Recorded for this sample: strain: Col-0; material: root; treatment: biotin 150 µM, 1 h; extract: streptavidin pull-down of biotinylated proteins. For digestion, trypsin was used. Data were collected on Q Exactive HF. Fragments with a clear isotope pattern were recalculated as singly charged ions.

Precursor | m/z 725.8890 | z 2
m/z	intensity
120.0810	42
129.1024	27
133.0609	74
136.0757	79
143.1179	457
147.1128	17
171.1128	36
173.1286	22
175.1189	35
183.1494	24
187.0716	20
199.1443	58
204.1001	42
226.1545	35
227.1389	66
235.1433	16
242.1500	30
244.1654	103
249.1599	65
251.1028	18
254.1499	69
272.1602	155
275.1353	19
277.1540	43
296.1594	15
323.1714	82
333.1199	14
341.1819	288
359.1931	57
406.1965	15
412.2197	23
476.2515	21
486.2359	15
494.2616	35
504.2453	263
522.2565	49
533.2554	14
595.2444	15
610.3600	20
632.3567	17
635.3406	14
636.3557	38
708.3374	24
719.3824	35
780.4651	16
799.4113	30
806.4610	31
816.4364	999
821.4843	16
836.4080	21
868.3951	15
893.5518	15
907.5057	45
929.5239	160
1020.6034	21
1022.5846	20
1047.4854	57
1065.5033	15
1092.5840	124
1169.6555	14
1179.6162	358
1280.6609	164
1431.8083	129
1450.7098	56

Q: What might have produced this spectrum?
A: [Carbamidomethyl]-ITSYLPSGGPFVR 85%

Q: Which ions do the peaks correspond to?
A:
imm(F) 120.0810
imm(Y) 136.0757
a1 143.1179
b1 171.1128
y1 175.1189
a2 244.1654
int(YL-CO) 249.1599
int(SY) 251.1028
b2-H2O 254.1499
b2 272.1602
int(YL) 277.1540
b3-H2O 341.1819
b3 359.1931
a4 494.2616
b4-H2O 504.2453
b4 522.2565
y6 632.3567
b5 635.3406
y7 719.3824
y8-NH3 799.4113
y8 816.4364
y9 929.5239
y10 1092.5840
y11 1179.6162
y12 1280.6609

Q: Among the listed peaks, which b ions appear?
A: b1, b2, b3, b4 and b5.